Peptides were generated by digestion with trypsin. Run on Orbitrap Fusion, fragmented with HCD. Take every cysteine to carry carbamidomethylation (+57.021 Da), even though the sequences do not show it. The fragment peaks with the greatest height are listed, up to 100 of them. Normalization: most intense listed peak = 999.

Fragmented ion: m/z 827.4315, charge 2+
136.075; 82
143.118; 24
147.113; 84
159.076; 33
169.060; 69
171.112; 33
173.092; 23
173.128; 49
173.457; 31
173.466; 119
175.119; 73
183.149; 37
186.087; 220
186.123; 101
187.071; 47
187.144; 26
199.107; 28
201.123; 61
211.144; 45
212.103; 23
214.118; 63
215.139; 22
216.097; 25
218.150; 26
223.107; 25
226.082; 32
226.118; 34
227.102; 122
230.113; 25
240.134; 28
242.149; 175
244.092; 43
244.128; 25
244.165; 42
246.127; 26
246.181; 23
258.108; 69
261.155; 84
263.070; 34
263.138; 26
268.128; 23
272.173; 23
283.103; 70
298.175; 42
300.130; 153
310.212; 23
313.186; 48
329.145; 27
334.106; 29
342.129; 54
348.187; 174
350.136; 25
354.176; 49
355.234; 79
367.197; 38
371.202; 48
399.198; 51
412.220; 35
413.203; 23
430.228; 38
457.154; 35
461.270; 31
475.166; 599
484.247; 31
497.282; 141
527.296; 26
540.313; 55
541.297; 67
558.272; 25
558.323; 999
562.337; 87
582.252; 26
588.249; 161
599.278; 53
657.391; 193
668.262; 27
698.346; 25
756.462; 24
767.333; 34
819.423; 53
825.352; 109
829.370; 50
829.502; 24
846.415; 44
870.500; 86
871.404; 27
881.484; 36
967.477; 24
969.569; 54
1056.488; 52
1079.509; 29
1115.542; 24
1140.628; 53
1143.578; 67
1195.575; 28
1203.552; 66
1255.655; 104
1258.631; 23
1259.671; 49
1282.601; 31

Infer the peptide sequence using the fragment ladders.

The precursor, m/z 827.4315 with charge state 2+, has neutral mass 1652.848 Da.

In the y series, reading runs from the C-terminus and begins at water plus a proton (19.018):
y1 147.113: +128.095 = K
y2 261.155: +114.042 = N
y3 348.187: +87.032 = S
y4 461.270: +113.083 = L/I
y5 558.323: +97.053 = P
y6 657.391: +99.068 = V
y7 756.462: +99.071 = V
y8 870.500: +114.038 = N
y9 969.569: +99.069 = V
y11 1140.628: +171.059 = tentatively G + N, order unknown
y12 1255.655: +115.027 = D
Subtract the last y ion from the whole peptide (MH+): 398.20 = a gap of unknown composition

From a start of one proton (1.007), the b ions read from the N-terminal end:
b2 186.087: +185.080 = tentatively A + N, or G + Q, order unknown
b3 300.130: +114.043 = N
b4 399.198: +99.068 = V

Partial sequence: {185.080}NVD{171.059}VNVVPLSNK. Mass does not tell L from I, so L stands for either.

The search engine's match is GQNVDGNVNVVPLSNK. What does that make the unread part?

185.080: GQ, 185.080 by calculation
171.059: GN, 171.064 by calculation
Whole peptide: calculated 1652.848 Da, measured 1652.848.

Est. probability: 99%
Interpreted peaks: 558.323 = y5, 186.087 = b2, 657.391 = y6, 348.187 = y3, 300.130 = b3, 1255.655 = y12, 870.500 = y8, 147.113 = y1, 261.155 = y2, 283.103 = b3-NH3, 169.060 = b2-NH3, 541.297 = y5-NH3, 540.313 = y5-H2O, 969.569 = y9, 1140.628 = y11, 399.198 = b4, 313.186 = internal-VNV, 371.202 = a4, 298.175 = internal-PLS, 412.220 = internal-PLSN, 767.333 = b8-NH3, 461.270 = y4, 1079.509 = b11-NH3, 329.145 = internal-NVD, 668.262 = b7-NH3, 244.128 = y2-NH3, 756.462 = y7, 310.212 = internal-VPL
Another precursor seems to contribute: TTM(+15.99)VFGQMNEPPGAR (2+, m/z 826.38): 175.119 = y1, 350.136 = b3, 497.282 = y5, 871.404 = y8, 1056.488 = y10, 1203.552 = y11